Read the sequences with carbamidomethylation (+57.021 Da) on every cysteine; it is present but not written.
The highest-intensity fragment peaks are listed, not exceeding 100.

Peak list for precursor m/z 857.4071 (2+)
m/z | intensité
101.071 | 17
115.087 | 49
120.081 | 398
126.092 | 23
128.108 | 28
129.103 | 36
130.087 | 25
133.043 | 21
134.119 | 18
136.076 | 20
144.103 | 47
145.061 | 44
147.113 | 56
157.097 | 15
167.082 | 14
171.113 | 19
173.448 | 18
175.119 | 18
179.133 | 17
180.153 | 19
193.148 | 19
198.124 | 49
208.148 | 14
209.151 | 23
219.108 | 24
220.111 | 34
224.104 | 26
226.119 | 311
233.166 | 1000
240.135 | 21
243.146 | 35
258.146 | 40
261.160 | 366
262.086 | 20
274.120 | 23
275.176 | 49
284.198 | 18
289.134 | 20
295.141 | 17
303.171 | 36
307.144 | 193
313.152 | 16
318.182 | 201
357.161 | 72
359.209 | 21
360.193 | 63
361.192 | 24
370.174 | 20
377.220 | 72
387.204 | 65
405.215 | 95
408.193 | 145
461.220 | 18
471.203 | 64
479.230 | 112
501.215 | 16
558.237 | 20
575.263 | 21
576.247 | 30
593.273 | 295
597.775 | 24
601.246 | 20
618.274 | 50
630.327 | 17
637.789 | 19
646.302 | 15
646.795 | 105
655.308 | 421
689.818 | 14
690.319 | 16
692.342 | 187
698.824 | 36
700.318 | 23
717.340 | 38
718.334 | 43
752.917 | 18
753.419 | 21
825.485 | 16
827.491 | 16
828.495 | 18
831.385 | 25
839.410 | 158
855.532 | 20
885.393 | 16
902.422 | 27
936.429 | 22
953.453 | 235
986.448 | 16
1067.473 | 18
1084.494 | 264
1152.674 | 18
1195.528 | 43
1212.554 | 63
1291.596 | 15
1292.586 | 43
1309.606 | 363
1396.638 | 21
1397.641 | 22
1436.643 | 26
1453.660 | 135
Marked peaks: 147.113 is y1; 307.144 is y2; 408.193 is y3; 479.230 is y4; 593.273 is y5; 692.342 is y6; 839.410 is y7; 953.453 is y8; 1084.494 is y9; 1212.554 is y10; 1309.606 is y11; 655.308 is y11++; 1396.638 is y12; 698.824 is y12++; 1453.660 is y13; 261.160 is b2; 318.182 is b3; 405.215 is b4; 630.327 is b6; 129.103 is y1-H2O; 130.087 is y1-NH3; 289.134 is y2-H2O; 461.220 is y4-H2O; 575.263 is y5-H2O; 576.247 is y5-NH3; 936.429 is y8-NH3; 1067.473 is y9-NH3; 1195.528 is y10-NH3; 597.775 is y10-H2O++; 1291.596 is y11-H2O; 1292.586 is y11-NH3; 646.302 is y11-H2O++; 646.795 is y11-NH3++; 689.818 is y12-H2O++; 1436.643 is y13-NH3; 718.334 is y13-H2O++; 387.204 is b4-H2O; 233.166 is a2; 377.220 is a4; 145.061 is GS internal; 171.113 is IG internal; 198.124 is PQ-CO internal; 226.119 is PQ internal; 240.135 is IGS-H2O internal; 258.146 is IGS internal; 262.086 is TC internal; 295.141 is SPQ-H2O internal; 313.152 is SPQ internal; 357.161 is PQM internal; 370.174 is GSPQ internal; 471.203 is PQMN internal; 618.274 is PQMNF internal; 717.340 is PQMNFV internal; 101.071 is immonium Q; 120.081 is immonium F; 133.043 is immonium C(cam); 690.319 is y12-H2O++ isotope; 1397.641 is y12 isotope
Sequence: FIGSPQMNFVNATCK (0.99)
Modifications: only the fixed ones | Matched intensity: 86% | Specificity: one end was not made by the enzyme

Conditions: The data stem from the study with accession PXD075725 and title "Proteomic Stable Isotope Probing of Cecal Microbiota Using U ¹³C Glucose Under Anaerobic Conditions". Conditions of this sample: organism: mouse cecal microbiota; treatment: 100% U-13C glucose labelling; medium: deoxygenated M9 medium with 0.3 g/L sodium thioglycolate; setting: anaerobic incubation. The digesting enzyme was trypsin. Instrument = Orbitrap Fusion Lumos; fragmentation = HCD.